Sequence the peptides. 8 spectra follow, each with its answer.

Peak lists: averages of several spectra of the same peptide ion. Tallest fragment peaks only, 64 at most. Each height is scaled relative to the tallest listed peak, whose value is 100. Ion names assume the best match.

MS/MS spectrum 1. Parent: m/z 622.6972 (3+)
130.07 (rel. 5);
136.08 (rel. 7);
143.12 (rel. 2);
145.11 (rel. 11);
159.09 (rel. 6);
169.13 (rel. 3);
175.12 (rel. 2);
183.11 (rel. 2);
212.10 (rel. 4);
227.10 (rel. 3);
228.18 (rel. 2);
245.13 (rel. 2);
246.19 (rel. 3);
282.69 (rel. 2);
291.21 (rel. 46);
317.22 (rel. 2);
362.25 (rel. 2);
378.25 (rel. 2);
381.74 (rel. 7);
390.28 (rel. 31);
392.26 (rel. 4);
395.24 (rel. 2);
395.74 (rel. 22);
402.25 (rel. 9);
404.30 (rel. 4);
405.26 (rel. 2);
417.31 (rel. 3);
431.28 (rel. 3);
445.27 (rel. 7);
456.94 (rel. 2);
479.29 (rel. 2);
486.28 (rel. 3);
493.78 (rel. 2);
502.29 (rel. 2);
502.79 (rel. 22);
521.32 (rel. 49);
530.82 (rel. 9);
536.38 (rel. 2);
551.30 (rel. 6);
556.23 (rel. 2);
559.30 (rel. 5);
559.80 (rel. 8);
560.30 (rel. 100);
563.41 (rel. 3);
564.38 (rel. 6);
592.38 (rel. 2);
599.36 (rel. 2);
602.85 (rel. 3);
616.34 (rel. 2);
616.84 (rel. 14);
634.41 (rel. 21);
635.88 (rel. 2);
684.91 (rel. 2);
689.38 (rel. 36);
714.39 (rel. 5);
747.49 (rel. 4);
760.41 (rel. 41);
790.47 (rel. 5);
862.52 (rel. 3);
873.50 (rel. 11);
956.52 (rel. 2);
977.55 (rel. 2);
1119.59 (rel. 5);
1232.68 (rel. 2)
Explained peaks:
291.21 y1 +K(+144.10)
390.28 y2 +V
521.32 y3 +M
634.41 y4 +I
747.49 y5 +L
862.52 y6 +D
977.55 y7 +D
417.31 b1 +(+144.10)-K(+144.10)
564.38 b2 +F
282.69 b2 2+
790.47 b4 +PE
395.74 b4 2+
445.27 b5 2+ +V
502.79 b6 2+ +D
1119.59 b7 +D
560.30 b7 2+
1232.68 b8 +L
616.84 b8 2+
493.78 b6-H2O 2+
551.30 b7-H2O 2+
536.38 a2
227.10 internal PE
245.13 internal FP
556.23 internal PEVDD
145.11 whole tag
Suggested sequence: (+144.10)-K(+144.10)FPEVDDLIMVK(+144.10)
Posterior probability: 99%

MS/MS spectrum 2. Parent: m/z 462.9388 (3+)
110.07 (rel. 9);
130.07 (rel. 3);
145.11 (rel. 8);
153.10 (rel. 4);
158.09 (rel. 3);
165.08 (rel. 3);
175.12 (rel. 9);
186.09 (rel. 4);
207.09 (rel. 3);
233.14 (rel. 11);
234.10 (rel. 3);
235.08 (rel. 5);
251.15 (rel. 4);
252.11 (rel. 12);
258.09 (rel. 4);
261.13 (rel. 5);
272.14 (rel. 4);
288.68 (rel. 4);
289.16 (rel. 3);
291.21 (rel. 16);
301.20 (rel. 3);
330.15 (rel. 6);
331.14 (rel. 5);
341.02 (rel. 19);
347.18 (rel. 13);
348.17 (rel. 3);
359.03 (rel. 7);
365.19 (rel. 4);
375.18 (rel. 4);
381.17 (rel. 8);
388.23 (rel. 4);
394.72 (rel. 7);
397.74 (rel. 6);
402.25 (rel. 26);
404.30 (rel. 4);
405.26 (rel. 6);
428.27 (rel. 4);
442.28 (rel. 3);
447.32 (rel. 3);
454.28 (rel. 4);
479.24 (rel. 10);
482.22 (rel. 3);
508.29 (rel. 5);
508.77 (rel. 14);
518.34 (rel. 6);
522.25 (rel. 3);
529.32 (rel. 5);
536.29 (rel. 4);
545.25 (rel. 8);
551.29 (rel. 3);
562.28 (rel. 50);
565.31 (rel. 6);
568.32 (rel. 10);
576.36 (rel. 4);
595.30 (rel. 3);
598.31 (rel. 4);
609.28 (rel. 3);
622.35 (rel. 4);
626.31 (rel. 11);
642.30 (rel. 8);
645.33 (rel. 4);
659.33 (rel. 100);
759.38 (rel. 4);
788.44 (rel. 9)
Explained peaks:
175.12 y1 +R
447.32 y2 +K(+144.10)
576.36 y3 +E
288.68 y3 2+
788.44 y5 +PD
394.72 y5 2+
508.77 y7 2+ +PM
565.31 y8 2+ +L
158.09 y1-NH3
145.11 whole tag
Suggested sequence: (+144.10)-ILPMPDEK(+144.10)R
Posterior probability: 90%

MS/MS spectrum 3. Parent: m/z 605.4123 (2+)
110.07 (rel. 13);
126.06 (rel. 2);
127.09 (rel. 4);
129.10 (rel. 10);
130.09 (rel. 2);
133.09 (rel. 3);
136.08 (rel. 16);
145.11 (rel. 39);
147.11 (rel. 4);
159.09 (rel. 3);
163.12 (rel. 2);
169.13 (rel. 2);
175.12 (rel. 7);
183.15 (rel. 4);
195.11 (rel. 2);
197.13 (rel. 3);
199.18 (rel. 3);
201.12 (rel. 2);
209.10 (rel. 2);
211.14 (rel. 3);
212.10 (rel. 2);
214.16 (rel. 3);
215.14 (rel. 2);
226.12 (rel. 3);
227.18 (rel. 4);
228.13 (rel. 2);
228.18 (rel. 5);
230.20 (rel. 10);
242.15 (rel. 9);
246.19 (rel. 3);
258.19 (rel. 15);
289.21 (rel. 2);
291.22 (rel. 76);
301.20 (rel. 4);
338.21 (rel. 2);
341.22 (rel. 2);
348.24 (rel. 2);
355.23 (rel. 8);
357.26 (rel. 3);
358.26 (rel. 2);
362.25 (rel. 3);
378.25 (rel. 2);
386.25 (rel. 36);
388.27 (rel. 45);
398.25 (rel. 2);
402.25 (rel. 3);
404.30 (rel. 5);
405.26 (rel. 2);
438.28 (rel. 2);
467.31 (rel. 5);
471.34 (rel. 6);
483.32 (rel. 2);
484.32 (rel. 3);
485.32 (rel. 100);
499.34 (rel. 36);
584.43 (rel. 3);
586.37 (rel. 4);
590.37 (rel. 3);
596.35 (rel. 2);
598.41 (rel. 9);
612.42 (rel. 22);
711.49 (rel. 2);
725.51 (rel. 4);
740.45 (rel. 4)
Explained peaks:
291.22 y1 +K(+144.10)
388.27 y2 +P
485.32 y3 +P
598.41 y4 +L
711.49 y5 +L
258.19 b1 +(+144.10)-I
386.25 b2 +Q
499.34 b3 +I
612.42 b4 +L
725.51 b5 +L
467.31 y3-H2O
230.20 a1
358.26 a2
471.34 a3
584.43 a4
183.15 internal LP-CO
195.11 internal PP
199.18 internal IL-CO
211.14 internal LP
214.16 internal QI-CO
227.18 internal IL
242.15 internal QI
355.23 internal QIL
145.11 whole tag
Suggested sequence: (+144.10)-IQILLPPK(+144.10)
Posterior probability: 99%

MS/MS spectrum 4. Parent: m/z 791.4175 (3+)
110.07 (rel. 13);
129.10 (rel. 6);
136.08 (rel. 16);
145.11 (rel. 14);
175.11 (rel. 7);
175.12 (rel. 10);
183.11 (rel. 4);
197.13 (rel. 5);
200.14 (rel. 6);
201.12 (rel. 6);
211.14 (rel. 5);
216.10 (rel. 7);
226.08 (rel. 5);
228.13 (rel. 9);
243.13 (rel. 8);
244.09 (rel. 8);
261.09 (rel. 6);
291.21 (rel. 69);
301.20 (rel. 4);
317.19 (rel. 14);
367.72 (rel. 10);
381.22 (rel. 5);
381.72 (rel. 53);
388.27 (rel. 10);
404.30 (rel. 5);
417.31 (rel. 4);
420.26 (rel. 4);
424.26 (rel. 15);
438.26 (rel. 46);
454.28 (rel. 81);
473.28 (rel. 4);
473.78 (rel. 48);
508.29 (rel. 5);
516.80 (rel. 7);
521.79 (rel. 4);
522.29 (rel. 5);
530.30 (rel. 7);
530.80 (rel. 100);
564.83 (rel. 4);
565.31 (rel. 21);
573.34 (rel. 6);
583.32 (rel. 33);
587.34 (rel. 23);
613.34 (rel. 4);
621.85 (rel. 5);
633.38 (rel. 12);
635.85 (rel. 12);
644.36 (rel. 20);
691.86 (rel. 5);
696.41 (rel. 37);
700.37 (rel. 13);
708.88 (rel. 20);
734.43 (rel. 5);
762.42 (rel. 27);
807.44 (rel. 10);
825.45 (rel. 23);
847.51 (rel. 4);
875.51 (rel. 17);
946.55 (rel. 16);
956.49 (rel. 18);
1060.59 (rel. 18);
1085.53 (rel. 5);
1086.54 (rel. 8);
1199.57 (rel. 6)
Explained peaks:
291.21 y1 +K(+144.10)
454.28 y2 +Y
583.32 y3 +E
696.41 y4 +L
825.45 y5 +E
956.49 y6 +M
1085.53 y7 +E
1199.57 y8 +N
417.31 b1 +(+144.10)-K(+144.10)
633.38 b3 +SE
317.19 b3 2+
762.42 b4 +E
381.72 b4 2+
875.51 b5 +L
438.26 b5 2+
946.55 b6 +A
473.78 b6 2+
1060.59 b7 +N
530.80 b7 2+
587.34 b8 2+ +L
644.36 b9 2+ +N
708.88 b10 2+ +E
565.31 y3-H2O
807.44 y5-H2O
521.79 b7-H2O 2+
522.29 b7-NH3 2+
635.85 b9-NH3 2+
700.37 b10-NH3 2+
734.43 a4
847.51 a5
200.14 internal NL-CO
216.10 internal NE-CO
226.08 internal NE-H2O
228.13 internal NL
243.13 internal EL
244.09 internal NE
261.09 internal EM
136.08 Y immonium
145.11 whole tag
Suggested sequence: (+144.10)-K(+144.10)SEELANLNEMELEYK(+144.10)
Posterior probability: 99%

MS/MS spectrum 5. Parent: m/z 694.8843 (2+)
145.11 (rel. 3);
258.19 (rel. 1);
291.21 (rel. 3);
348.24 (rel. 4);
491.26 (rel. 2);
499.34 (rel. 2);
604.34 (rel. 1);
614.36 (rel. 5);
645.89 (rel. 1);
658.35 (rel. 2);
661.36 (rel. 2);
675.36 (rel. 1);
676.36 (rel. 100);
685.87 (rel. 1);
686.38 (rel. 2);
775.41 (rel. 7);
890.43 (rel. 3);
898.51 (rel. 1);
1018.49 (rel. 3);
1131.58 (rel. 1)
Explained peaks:
491.26 y4
604.34 y5 +L
775.41 y7 +GN
890.43 y8 +D
1018.49 y9 +Q
1131.58 y10 +I
258.19 b1 +(+144.10)-L
499.34 b3 +IQ
614.36 b4 +D
898.51 b7 +GNL
685.87 parent-H2O 2+
686.38 parent-NH3 2+
145.11 whole tag
Suggested sequence: (+144.10)-LIQDGNLSTQR
Posterior probability: 99%

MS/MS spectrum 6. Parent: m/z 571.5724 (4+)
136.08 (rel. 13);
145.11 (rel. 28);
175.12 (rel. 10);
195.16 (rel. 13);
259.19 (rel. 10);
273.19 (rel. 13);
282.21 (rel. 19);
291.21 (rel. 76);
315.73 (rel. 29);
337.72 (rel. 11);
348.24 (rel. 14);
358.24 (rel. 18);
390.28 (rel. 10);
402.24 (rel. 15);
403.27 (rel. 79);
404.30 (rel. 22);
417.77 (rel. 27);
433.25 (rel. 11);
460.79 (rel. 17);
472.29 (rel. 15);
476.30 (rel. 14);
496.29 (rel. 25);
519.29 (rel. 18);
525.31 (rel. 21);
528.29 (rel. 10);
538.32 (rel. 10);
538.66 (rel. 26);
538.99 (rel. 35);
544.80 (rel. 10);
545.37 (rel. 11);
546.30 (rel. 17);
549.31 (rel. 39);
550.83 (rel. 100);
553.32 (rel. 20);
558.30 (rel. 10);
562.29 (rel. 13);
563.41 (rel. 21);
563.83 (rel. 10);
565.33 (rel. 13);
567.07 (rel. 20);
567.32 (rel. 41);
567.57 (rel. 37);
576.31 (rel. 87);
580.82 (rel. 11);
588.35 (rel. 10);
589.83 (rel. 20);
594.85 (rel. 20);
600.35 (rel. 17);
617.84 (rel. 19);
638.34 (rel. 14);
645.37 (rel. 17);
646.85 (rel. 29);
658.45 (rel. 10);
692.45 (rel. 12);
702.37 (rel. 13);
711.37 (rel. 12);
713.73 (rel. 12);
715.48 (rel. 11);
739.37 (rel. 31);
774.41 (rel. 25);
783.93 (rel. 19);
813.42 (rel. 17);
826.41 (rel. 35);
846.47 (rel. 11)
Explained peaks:
291.21 y1 +K(+144.10)
563.41 y2 +K(+144.10)
282.21 y2 2+
692.45 y3 +E
403.27 y4 2+ +I
460.79 y5 2+ +D
525.31 y6 2+ +E
589.83 y7 2+ +E
646.85 y8 2+ +N
711.37 y9 2+ +E
813.42 y11 2+ +GF
545.37 b2 +(+144.10)-K(+144.10)Q
273.19 b2 2+
658.45 b3 +I
715.48 b4 +G
358.24 b4 2+
496.29 b6 2+ +FE
553.32 b7 2+ +N
617.84 b8 2+ +E
337.72 y3-H2O 2+
580.82 y7-H2O 2+
638.34 y8-NH3 2+
702.37 y9-H2O 2+
544.80 b7-NH3 2+
567.07 parent-H2O 4+
567.32 parent-NH3 4+
402.24 internal EK(+144.10)
145.11 whole tag
567.57 parent-NH3 4+ isotope
Suggested sequence: (+144.10)-K(+144.10)QIGFENEEDIEK(+144.10)K(+144.10)
Posterior probability: 99%

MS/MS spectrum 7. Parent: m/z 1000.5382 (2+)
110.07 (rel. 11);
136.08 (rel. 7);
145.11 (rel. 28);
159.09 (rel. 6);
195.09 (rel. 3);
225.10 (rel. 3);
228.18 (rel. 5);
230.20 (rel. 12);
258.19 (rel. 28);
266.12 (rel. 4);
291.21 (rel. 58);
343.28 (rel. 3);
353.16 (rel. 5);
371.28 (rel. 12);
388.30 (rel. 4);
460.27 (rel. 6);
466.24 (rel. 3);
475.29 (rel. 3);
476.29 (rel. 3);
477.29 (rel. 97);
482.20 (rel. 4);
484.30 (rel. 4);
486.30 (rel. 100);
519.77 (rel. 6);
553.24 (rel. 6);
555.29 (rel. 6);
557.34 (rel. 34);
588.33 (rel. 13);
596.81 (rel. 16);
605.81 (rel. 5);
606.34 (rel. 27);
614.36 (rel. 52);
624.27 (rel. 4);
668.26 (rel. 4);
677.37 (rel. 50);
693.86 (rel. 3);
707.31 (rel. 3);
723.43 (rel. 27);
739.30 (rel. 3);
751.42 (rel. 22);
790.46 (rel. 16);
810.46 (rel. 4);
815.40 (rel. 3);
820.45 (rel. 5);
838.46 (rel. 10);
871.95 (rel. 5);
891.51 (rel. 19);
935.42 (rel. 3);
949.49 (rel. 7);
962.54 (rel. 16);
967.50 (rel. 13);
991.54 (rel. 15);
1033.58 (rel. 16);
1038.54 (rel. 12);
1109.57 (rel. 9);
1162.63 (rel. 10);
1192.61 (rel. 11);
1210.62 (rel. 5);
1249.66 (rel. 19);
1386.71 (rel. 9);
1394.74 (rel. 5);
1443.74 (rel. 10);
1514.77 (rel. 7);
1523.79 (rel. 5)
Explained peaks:
291.21 y1 +K(+144.10)
477.29 y2 +W
606.34 y3 +E
677.37 y4 +A
790.46 y5 +I
891.51 y6 +T
962.54 y7 +A
1033.58 y8 +A
1162.63 y9 +E
1249.66 y10 +S
1386.71 y11 +H
693.86 y11 2+
1443.74 y12 +G
1514.77 y13 +A
815.40 y14 2+ +D
871.95 y15 2+ +I
258.19 b1 +(+144.10)-L
371.28 b2 +I
486.30 b3 +D
557.34 b4 +A
614.36 b5 +G
751.42 b6 +H
967.50 b8 +SE
1038.54 b9 +A
519.77 b9 2+
1109.57 b10 +A
555.29 b10 2+
1210.62 b11 +T
605.81 b11 2+
1394.74 b13 +IA
1523.79 b14 +E
460.27 y2-NH3
588.33 y3-H2O
820.45 b7-H2O
949.49 b8-H2O
1192.61 b11-H2O
596.81 b11-H2O 2+
230.20 a1
343.28 a2
723.43 a6
991.54 parent-H2O 2+
195.09 internal GH
225.10 internal HS
266.12 internal AGH
353.16 internal AGHS
110.07 H immonium
159.09 W immonium
145.11 whole tag
Suggested sequence: (+144.10)-LIDAGHSEAATIAEWK(+144.10)
Posterior probability: 99%

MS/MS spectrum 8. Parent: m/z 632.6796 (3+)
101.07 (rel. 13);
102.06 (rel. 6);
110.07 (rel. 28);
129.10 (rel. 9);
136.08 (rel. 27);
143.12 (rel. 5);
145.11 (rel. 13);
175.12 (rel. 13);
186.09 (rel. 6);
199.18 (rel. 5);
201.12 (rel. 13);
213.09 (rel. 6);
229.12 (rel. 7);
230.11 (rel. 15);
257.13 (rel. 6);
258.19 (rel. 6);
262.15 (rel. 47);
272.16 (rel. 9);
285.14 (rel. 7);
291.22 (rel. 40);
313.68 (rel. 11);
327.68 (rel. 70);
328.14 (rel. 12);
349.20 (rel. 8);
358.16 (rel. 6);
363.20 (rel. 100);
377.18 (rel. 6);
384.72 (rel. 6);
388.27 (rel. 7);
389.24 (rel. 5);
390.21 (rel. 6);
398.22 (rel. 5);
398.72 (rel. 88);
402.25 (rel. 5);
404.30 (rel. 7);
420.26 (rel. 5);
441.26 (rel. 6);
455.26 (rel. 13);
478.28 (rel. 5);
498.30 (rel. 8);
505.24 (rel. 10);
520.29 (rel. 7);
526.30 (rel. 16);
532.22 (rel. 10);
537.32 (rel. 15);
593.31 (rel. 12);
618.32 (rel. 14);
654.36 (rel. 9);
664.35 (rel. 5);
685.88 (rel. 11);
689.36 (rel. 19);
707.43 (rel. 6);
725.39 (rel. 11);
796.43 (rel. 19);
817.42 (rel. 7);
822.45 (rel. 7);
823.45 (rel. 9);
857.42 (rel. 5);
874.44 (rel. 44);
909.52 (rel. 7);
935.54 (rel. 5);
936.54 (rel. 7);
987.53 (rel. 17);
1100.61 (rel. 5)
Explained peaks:
175.12 y1 +R
262.15 y2 +S
377.18 y3 +D
505.24 y4 +Q
618.32 y5 +L
689.36 y6 +A
817.42 y7 +Q
874.44 y8 +G
987.53 y9 +L
1100.61 y10 +L
685.88 y13 2+ +QAA
258.19 b1 +(+144.10)-L
389.24 b2 +M
526.30 b3 +H
654.36 b4 +Q
327.68 b4 2+
725.39 b5 +A
363.20 b5 2+
796.43 b6 +A
398.72 b6 2+
909.52 b7 +L
455.26 b7 2+
857.42 y8-NH3
390.21 b6-NH3 2+
498.30 a3
186.09 internal GQ
257.13 internal GQA
101.07 Q immonium
110.07 H immonium
145.11 whole tag
Suggested sequence: (+144.10)-LMHQAALLGQALQDSR
Posterior probability: 99%

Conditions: Organism(s): Plasmodium falciparum. Frag. method: HCD.